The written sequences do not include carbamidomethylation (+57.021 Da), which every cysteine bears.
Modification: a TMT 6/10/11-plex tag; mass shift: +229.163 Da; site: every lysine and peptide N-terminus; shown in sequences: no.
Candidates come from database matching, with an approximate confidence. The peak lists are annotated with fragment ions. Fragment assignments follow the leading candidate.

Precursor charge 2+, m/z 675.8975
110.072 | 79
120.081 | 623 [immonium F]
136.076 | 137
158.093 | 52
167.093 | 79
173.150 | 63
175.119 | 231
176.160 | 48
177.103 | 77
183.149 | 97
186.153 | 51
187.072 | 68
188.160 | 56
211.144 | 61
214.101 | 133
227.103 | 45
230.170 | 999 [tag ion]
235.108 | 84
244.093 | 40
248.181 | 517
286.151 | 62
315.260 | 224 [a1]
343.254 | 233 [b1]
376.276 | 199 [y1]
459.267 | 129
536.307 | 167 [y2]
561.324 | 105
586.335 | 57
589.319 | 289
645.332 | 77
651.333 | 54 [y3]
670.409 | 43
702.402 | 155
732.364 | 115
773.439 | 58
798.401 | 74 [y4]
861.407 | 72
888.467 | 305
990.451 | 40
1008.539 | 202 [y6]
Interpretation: LPLFDCK [confident, 99%]
PTMs: only the fixed ones; Bond coverage: 5 of 6; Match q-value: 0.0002; Source protein: Ribulose bisphosphate carboxylase small subunit (cbbS, Q31NB2); Position in protein: 60-66; Species: Synechococcus elongatus; Precursor neutral mass: 1349.780 Da

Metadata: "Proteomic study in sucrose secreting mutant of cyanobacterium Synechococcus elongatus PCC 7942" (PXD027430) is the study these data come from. This one is from Synechococcus elongatus PCC 7942 = FACHB-805. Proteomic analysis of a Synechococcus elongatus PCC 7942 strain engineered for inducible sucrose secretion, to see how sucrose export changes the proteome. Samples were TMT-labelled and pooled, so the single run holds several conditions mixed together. The sample was digested using trypsin. The instrument used was Q Exactive HF.